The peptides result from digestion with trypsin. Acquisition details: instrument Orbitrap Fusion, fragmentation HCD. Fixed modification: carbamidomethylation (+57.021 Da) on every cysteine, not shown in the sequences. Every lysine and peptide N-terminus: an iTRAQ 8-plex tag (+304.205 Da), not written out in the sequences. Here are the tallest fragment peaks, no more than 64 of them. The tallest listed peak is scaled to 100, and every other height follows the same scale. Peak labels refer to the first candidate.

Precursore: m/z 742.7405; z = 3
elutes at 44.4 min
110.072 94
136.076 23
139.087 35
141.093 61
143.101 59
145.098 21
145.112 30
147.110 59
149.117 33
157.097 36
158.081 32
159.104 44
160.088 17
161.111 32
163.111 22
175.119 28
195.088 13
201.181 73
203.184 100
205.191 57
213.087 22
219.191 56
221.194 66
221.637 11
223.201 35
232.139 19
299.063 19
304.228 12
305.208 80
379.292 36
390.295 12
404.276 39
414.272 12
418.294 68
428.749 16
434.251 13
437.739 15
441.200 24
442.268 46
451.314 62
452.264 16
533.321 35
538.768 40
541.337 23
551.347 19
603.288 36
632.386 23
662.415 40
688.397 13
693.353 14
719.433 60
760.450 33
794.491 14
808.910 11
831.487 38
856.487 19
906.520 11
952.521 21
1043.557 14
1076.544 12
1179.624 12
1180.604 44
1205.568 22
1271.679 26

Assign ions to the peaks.
imm(H) at 110.072; y1 at 451.314; y5 at 719.433; y4 at 662.415; b1 at 404.276; b5 at 831.487; b2 at 533.321; b4 at 760.450; b9 at 1271.679; b3 at 632.386; y6 at 856.487; y6++ at 428.749; b7 at 1043.557

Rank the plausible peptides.
* VEVQAPDIDVHGPGGK 99%

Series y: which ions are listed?
y1, y4, y5 and y6.

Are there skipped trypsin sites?
It has none.